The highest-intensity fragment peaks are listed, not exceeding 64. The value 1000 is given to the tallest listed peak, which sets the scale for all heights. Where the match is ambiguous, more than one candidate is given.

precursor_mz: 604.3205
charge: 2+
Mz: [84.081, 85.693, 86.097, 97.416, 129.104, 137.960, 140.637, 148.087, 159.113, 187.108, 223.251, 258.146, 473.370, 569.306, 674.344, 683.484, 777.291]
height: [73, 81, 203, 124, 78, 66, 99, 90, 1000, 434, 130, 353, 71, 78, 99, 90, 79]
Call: SVAYIEQAAAGK
P(correct): 90%
Competing matches: n/a
Mods: none
Molecular formula: C53H86N14O18
Mass error: +1.7 ppm
Bonds covered: 3 of 11
Protein match: Putative carbon-nitrogen hydrolase (NVIE_020370, A0A060HI87)
Organism: Nitrososphaera viennensis
Stretches of unproven order: S1-V2, Y4-I5, E6-K12
Annotated peaks: 674.34 [y7], 187.11 [b2], 258.15 [b3], 129.10 [y1-H2O], 159.11 [a2], 84.08 [K-NH3 immonium], 86.10 [L/I immonium]

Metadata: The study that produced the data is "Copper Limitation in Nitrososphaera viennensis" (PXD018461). Material from Nitrososphaera viennensis EN76 was analysed. Proteins were proteolysed with trypsin. Note that the instrument was Q Exactive Plus. Where isotope peaks gave a fragment's charge, it was converted to its singly charged m/z.